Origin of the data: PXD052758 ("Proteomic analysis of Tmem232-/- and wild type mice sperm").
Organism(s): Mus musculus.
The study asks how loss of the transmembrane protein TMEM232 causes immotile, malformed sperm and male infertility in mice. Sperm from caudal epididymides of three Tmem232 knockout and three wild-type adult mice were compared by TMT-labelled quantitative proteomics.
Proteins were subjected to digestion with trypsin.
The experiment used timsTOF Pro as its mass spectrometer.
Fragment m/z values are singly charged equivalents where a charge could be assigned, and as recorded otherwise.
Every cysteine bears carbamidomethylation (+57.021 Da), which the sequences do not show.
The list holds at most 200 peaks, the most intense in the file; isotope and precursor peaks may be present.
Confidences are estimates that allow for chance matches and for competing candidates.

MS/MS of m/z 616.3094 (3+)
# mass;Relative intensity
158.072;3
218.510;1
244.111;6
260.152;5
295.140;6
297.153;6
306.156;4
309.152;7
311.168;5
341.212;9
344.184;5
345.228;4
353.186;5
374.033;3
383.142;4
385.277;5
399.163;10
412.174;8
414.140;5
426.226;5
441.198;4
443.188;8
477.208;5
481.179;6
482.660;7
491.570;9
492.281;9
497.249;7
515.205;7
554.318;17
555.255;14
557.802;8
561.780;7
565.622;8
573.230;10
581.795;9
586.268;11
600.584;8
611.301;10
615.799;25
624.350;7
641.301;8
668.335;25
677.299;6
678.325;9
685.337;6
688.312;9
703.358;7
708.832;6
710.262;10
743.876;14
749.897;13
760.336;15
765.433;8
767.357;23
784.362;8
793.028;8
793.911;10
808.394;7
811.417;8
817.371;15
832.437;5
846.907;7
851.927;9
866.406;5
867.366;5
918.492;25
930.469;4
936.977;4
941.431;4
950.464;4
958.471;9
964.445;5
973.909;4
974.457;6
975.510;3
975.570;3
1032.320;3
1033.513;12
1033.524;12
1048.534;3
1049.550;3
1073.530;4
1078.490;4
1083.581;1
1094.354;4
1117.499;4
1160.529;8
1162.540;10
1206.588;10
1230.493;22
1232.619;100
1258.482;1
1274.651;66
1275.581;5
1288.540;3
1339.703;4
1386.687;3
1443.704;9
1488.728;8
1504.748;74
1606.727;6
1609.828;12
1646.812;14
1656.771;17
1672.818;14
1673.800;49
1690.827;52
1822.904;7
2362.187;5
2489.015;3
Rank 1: GVWTELQDIHDAHGLR (95%)
Mods: none; Formula: C81H123N25O25; Theoretical neutral mass: 1845.9122 Da; Precursor error: -3.1 ppm; Cleavages seen: 8 of 15; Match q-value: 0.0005; From protein: Aftiphilin (Aftph, Q80WT5); Species: Mus musculus; Residues the ladder does not order: G1-V2, T4-E5, L6-Q7, I9-H10, D11-H13, G14-L15
Ions assigned:
y3	345.228
y6	668.335
y8	918.492
y9	1033.513
y11	1274.651
y13	1504.748
y14	1690.827
b15	1672.818
y12-NH3	1386.687
y13-H2O++	743.876
y14-NH3	1673.800
b5-H2O	555.255
b10-NH3	1162.540